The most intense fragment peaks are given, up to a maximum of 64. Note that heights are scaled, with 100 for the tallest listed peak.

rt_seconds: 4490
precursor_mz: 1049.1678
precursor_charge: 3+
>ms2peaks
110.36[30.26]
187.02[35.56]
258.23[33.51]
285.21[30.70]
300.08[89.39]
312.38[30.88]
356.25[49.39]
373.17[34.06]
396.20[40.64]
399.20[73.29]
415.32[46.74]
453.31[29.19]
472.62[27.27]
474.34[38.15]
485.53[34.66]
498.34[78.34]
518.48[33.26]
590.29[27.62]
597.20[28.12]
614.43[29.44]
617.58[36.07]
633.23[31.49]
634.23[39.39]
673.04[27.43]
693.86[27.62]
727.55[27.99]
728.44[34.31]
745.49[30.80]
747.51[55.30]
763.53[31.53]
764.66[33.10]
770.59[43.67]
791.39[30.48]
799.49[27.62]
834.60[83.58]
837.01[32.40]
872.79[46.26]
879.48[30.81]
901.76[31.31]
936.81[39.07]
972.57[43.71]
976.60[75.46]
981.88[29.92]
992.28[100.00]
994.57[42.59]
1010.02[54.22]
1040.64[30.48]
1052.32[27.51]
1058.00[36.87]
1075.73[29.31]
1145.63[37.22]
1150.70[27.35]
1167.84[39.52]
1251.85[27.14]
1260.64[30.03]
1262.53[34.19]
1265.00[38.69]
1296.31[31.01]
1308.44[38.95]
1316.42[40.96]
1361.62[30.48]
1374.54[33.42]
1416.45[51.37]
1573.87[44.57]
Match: GEIVVVTDDDDRENEGDLVVAASLC[Carbamidomethyl]TPEK (prob. 99%)
PTMs: carbamidomethylation on C25
Elemental formula: C130H213N35O53S
Calculated mass: 3144.4769 Da
Precursor error: +1.5 ppm
Bonds covered: 16 of 28
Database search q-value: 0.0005
Observed mass: 3144.482 Da
Annotated peaks: {"b2": 187.02, "b3": 300.08, "y3": 373.17, "b4": 399.20, "y8 2+": 453.31, "y4": 474.34, "b5": 498.34, "b6": 597.20, "y5": 634.23, "y6": 747.51, "y7": 834.60, "b16 2+": 872.79, "y9": 976.60, "y18 2+": 994.57, "y19 2+": 1052.32, "y10": 1075.73, "y25 2+": 1374.54}

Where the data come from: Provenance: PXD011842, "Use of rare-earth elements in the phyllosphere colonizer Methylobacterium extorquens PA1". Species: Methylorubrum extorquens PA1. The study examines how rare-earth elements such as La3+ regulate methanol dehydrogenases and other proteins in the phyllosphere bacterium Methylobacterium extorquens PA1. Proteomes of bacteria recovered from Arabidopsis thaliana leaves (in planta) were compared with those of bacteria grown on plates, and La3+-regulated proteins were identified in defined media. Sample details: strain: PA1; material: bacterial cells. The enzyme used for digestion was trypsin. Mass spectrometer: Orbitrap Fusion. Fragmentation method: HCD. Expect fragment mass errors of up to 0.5 m/z.